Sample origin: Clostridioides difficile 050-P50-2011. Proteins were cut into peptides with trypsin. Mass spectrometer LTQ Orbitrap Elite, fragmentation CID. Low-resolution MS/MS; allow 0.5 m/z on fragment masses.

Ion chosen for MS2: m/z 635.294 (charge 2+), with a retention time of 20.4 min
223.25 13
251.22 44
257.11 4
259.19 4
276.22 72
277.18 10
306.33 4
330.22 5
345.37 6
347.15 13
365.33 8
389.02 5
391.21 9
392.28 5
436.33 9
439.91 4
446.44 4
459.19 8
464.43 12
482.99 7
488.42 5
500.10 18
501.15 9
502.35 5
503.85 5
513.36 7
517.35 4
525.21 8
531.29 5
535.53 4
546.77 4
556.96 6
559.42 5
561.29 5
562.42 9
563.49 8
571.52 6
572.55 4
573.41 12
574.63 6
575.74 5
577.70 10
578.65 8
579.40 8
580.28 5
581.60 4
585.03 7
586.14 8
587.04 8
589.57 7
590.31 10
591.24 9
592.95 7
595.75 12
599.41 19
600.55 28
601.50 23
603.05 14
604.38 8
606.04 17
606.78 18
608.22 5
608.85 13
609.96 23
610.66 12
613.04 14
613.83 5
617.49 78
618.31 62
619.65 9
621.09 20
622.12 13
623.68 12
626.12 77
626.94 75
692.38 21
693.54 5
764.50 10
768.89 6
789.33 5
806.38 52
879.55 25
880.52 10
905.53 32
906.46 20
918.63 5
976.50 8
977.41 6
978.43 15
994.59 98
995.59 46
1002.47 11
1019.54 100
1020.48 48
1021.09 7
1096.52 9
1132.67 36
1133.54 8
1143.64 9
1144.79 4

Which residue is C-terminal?
R, arginine.

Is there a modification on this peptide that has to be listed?
No, there is none to report.

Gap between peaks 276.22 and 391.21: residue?
Between the peaks lies a gap of 114.99, matching aspartate (D), for which the residue mass is 115.03.

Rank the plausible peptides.
HLNVNGEDDTR [secure]

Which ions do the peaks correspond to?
{"y2": 276.22, "y3": 391.21, "y6": 692.38, "y7": 806.38, "y8": 905.53, "y9": 1019.54, "y10": 1132.67, "b2": 251.22, "b3": 365.33, "b4": 464.43, "b7": 764.50, "b8": 879.55, "b9": 994.59, "y2-17": 259.19, "y7-17": 789.33, "y9-17": 1002.47, "b4-18": 446.44, "b5-17": 561.29, "b6-18": 617.49, "b9-18": 976.50, "a2": 223.25, "a4": 436.33, "precursor-18^2": 626.12, "y6 isotope": 693.54, "b8 isotope": 880.52, "y8 isotope": 906.46, "b9 isotope": 995.59, "y9 isotope": 1020.48, "y10 isotope": 1133.54}

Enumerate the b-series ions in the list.
b2, b3, b4, b7, b8 and b9.

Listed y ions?
y2, y3, y6, y7, y8, y9 and y10.

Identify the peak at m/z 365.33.
m/z 365.33 represents b3, namely the first 3 residues (HLN), charge 1+.

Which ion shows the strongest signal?
At m/z 1019.54: y9, corresponding to the last 9 residues (NVNGEDDTR), charge 1+.